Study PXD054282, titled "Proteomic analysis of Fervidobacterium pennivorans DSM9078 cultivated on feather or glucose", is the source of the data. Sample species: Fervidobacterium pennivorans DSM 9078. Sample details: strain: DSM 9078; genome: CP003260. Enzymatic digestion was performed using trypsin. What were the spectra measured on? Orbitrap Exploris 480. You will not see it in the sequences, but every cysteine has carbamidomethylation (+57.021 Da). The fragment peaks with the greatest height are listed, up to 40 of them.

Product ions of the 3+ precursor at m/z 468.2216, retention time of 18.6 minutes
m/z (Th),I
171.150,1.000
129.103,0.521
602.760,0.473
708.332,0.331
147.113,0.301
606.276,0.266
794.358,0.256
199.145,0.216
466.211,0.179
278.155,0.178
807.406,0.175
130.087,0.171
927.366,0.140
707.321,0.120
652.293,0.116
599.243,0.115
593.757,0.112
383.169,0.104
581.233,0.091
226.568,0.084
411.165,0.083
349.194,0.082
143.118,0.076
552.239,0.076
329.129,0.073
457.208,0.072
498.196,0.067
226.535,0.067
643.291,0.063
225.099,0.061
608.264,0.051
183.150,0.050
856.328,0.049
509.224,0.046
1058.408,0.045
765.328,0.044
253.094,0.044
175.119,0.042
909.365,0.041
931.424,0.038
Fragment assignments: {"147.113": "y1 +K", "278.155": "y2 +M", "349.194": "y3 +A", "509.224": "y4 +C", "606.276": "y5 +P", "707.321": "y6 +T", "794.358": "y7 +S", "931.424": "y8 +H", "466.211": "y8++", "552.239": "y10++ +GD", "602.760": "y11++ +T", "652.293": "y12++ +V", "199.145": "b2 +VV", "129.103": "y1-H2O", "130.087": "y1-NH3", "457.208": "y8-H2O++", "593.757": "y11-H2O++", "643.291": "y12-H2O++", "171.150": "a2", "225.099": "internal-HS", "253.094": "internal-DH", "329.129": "internal-PCA", "411.165": "internal-TGDH"}
Putative IDs:
1. VVTGDHSTPCAMK, 99%
Precursor mass error: +3.5 ppm; Backbone bonds with an ion: 11 of 12; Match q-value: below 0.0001; Measured neutral mass: 1401.643 Da; Termini: one end was not made by the enzyme